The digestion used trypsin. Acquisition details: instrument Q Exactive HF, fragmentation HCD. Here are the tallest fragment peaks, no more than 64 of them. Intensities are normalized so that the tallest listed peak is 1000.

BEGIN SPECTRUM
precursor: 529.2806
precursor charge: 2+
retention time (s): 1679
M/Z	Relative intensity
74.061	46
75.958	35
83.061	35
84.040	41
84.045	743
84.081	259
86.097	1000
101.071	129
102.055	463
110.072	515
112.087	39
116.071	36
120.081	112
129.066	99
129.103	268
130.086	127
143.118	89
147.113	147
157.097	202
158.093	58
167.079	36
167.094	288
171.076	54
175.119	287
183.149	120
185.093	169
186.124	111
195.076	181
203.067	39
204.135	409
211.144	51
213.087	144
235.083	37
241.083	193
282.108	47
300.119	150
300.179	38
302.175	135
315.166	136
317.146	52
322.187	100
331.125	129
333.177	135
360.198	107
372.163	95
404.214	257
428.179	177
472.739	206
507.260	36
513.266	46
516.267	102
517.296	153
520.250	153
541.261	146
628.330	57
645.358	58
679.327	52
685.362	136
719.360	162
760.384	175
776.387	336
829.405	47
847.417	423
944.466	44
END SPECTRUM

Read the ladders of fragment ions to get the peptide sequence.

The 2+ precursor ion, m/z 529.2806, has neutral mass 1056.547 Da.

y ions: C-terminus first, starting mass water plus a proton (19.018):
y1 147.113: +128.095 = K
y2 204.135: +57.022 = G
y3 333.177: +129.042 = E
y4 404.214: +71.037 = A
y5 517.296: +113.082 = L/I
y6 645.358: +128.062 = Q
y7 760.384: +115.026 = D
y8 847.417: +87.033 = S
y9 944.466: +97.049 = P
Intact peptide (MH+) less the final y ion: 113.09 = L/I

Series: b; read from: N-terminus; start: a proton (1.007):
b2 211.144: +210.137 = a gap that could be L/I + P
b(n) 541.261: +330.117 = an open gap

The peptide in the match is IPSDQIAEGK, at 1056.545 Da by calculation. Telling L from I takes more than these masses.

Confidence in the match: 0.99
Identified fragments: imm(L/I) (86.097), imm(E-H2O) (84.045), imm(E) (102.055), y8+ (847.417), y2+ (204.135), y1-H2O+ (129.103), imm(K-NH3) (84.081), y4+ (404.214), y9++ (472.739), int. PSDQ (428.179), y7+ (760.384), y5+ (517.296), int. PSD (300.119), y1+ (147.113), b5+ (541.261), y3-H2O+ (315.166), y3+ (333.177), imm(Q) (101.071), int. SDQ (331.125), y1-NH3+ (130.086), a2+ (183.149), y2-H2O+ (186.124), y6+ (645.358), y6-NH3+ (628.330), b2+ (211.144), int. PSD-H2O (282.108), y8-H2O+ (829.405), a5+ (513.266), y9+ (944.466)